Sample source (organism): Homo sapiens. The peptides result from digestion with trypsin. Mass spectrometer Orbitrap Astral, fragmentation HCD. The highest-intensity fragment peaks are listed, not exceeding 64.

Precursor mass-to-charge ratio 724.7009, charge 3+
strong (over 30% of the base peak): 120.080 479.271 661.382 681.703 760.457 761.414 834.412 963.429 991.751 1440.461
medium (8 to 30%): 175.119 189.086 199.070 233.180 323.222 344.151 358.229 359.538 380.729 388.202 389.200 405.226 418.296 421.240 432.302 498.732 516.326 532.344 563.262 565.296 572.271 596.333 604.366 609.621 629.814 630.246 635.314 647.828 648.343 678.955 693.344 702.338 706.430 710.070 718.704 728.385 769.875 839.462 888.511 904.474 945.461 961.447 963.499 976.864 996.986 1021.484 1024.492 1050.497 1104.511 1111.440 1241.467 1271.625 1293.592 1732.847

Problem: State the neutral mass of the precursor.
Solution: 2171.081 Da, where the mass equals 3 times (m/z − 1.00728).

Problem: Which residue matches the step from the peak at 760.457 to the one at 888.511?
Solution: The spacing of 128.054 matches glutamine (Q), whose residue mass is 128.059.

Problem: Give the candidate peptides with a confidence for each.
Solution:
1. [TMTpro]-LNEVQSFSEAQTEMVR: 99%

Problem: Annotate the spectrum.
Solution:
- y1, 175.119
- y3, 405.226
- y5, 635.314
- y7, 834.412
- y9, 1050.497
- b1, 418.296
- b2, 532.344
- b3, 661.382
- b4, 760.457
- b5, 888.511
- y3-NH3, 388.202
- y8-H2O, 945.461
- p-H2O+++, 718.704
- imm F, 120.080

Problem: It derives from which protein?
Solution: Endosome-associated-trafficking regulator 1 (ENTR1, Q96C92), residues 285 to 300.

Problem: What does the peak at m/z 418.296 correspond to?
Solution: Assignment for m/z 418.296: b1, i.e. the first residue (L), charge 1+.